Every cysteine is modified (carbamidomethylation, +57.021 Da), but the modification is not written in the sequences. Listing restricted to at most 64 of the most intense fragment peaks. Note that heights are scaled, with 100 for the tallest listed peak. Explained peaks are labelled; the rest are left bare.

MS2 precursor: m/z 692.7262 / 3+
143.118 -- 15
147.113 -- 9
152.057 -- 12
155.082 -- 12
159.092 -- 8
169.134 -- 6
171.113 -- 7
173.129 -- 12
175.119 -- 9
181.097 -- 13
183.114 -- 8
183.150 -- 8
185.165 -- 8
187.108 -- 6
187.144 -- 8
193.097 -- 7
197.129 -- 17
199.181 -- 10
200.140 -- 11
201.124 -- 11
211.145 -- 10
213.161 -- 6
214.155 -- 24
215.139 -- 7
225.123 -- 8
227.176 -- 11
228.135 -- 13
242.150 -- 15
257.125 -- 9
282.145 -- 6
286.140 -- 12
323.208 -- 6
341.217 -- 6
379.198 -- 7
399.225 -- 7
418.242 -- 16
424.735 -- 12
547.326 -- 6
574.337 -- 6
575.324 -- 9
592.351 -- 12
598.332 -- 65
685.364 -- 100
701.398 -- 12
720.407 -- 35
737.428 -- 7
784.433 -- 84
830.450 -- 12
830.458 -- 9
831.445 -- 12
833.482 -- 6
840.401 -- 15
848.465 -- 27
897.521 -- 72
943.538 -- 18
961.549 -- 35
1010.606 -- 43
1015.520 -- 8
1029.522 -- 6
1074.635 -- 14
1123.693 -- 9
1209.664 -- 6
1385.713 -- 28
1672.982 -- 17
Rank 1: not identified

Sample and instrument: The sample comes from Mus musculus. The sample: strain: NOD; material: pancreatic islets. enzyme=trypsin. Source instrument: timsTOF. Where isotope peaks gave a fragment's charge, it was converted to its singly charged m/z.